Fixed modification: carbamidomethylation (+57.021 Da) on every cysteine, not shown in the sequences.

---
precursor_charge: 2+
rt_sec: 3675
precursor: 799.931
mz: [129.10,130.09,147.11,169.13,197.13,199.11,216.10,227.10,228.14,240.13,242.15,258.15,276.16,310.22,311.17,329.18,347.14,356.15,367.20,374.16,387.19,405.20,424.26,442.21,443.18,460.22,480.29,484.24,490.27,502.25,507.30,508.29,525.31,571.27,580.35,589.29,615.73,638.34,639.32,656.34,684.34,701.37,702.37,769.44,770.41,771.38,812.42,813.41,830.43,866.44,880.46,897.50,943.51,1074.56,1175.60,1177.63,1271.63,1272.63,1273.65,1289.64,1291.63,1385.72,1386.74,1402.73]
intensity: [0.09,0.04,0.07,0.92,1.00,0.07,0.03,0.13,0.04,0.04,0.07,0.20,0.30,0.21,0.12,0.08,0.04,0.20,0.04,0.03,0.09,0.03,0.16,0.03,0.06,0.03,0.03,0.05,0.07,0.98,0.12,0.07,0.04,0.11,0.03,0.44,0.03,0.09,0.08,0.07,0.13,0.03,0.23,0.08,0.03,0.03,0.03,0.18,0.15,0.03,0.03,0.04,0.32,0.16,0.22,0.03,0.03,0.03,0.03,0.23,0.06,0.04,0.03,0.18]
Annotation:
* 129.10 = y1-H2O
* 130.09 = y1-NH3
* 147.11 = y1
* 169.13 = a2
* 197.13 = b2
* 199.11 = int PE-CO
* 216.10 = int NT
* 227.10 = int PE
* 228.14 = int IN
* 242.15 = int LQ
* 258.15 = y2-H2O
* 276.16 = y2
* 310.22 = b3
* 311.17 = int INT-H2O
* 329.18 = int INT
* 347.14 = int NTM
* 356.15 = int PEE
* 387.19 = y3-H2O
* 405.20 = y3
* 424.26 = b4
* 443.18 = int SPEE
* 460.22 = int INTM
* 484.24 = y4-H2O
* 502.25 = y4
* 507.30 = b5-H2O
* 508.29 = b5-NH3
* 525.31 = b5
* 571.27 = y5-H2O
* 589.29 = y5
* 638.34 = b6-H2O
* 639.32 = b6-NH3
* 656.34 = b6
* 702.37 = y6
* 769.44 = b7
* 812.42 = y7-H2O
* 813.41 = y7-NH3
* 830.43 = y7
* 880.46 = b8-NH3
* 897.50 = b8
* 943.51 = y8
* 1074.56 = y9
* 1175.60 = y10
* 1177.63 = b11-NH3
* 1271.63 = y11-H2O
* 1272.63 = y11-NH3
* 1289.64 = y11
* 1385.72 = y12-NH3
* 1402.73 = y12
Suggested sequence: PVINTMLQLSPEEK
Conf.: almost certain, 99%
Formula: C70H119N17O23S; Calculated mass: 1597.8385 Da; Matched intensity: 92%; Order not fixed by the main ion series: P1-V2

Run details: Material from Homo sapiens was analysed. How were the ions fragmented? By HCD.